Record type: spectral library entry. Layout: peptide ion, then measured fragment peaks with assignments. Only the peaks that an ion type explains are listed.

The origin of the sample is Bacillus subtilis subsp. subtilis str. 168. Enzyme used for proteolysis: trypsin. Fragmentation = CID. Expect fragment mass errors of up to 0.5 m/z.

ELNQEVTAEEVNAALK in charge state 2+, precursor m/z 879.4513
467.29 [7] "b4-H2O", 516.44 [15] "y5", 596.35 [19] "b5-H2O", 614.27 [8] "b5", 615.48 [18] "y6", 695.47 [10] "b6-H2O"
701.45 [6] "y13^2", 713.46 [9] "b6", 744.47 [26] "y7", 758.63 [10] "y14^2", 814.46 [8] "b7", 855.49 [17] "y8-H2O"
944.56 [33] "y9", 945.39 [8] "y9 isotope", 1014.64 [11] "b9", 1045.62 [100] "y10", 1046.65 [12] "y10 isotope", 1143.63 [5] "b10"
1144.74 [40] "y11", 1224.65 [4] "b11-H2O", 1242.73 [6] "b11", 1273.64 [16] "y12", 1401.85 [7] "y13"
Probability correct: 99%

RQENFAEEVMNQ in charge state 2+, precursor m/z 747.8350
261.12 [12] "y2", 375.15 [12] "y3-NH3", 392.14 [18] "y3", 414.24 [8] "b3", 491.26 [9] "y4", 502.71 [9] "b8^2"
511.31 [8] "b4-NH3", 552.30 [33] "b9^2", 617.86 [15] "b10^2", 620.34 [9] "y5", 675.07 [39] "b11^2", 729.37 [92] "b6-NH3"
730.44 [53] "b6-NH3 isotope", 820.36 [10] "y7", 875.38 [30] "b7", 1004.45 [40] "b8", 1005.44 [7] "b8 isotope", 1103.56 [100] "b9"
1104.55 [12] "b9 isotope", 1234.60 [55] "b10", 1235.65 [11] "b10 isotope"
Probability correct: 99%

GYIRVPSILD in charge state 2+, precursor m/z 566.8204
247.09 [8] "y2", 443.95 [14] "b8^2", 447.16 [5] "y4", 490.45 [5] "b4", 500.37 [100] "b9^2", 526.42 [3] "y5-H2O"
544.34 [19] "y5", 589.41 [19] "b5", 643.47 [5] "y6", 773.52 [2] "b7", 799.59 [4] "y7", 886.59 [52] "b8"
887.62 [3] "b8 isotope", 912.68 [2] "y8"
Probability correct: 99%

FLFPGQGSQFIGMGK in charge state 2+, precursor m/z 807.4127
261.08 [3] "b2", 335.20 [2] "y3", 392.21 [6] "y4", 408.20 [3] "b3", 604.02 [100] "y12^2", 652.29 [3] "y6"
677.57 [79] "y13^2", 690.43 [3] "b6", 924.48 [9] "y9", 925.55 [5] "y9 isotope", 1052.64 [2] "y10", 1206.73 [36] "y12"
1207.70 [17] "y12 isotope", 1222.65 [5] "b11", 1223.80 [2] "b11 isotope", 1353.76 [3] "y13", 1354.87 [2] "y13 isotope"
Probability correct: 99%

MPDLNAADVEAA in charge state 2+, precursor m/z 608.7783
201.02 [12] "a2", 272.19 [11] "y3-H2O", 504.19 [24] "y5", 571.25 [13] "b5", 646.30 [20] "y7", 713.28 [30] "b7"
828.35 [24] "b8", 927.51 [35] "b9", 1056.42 [100] "b10"
Probability correct: 99%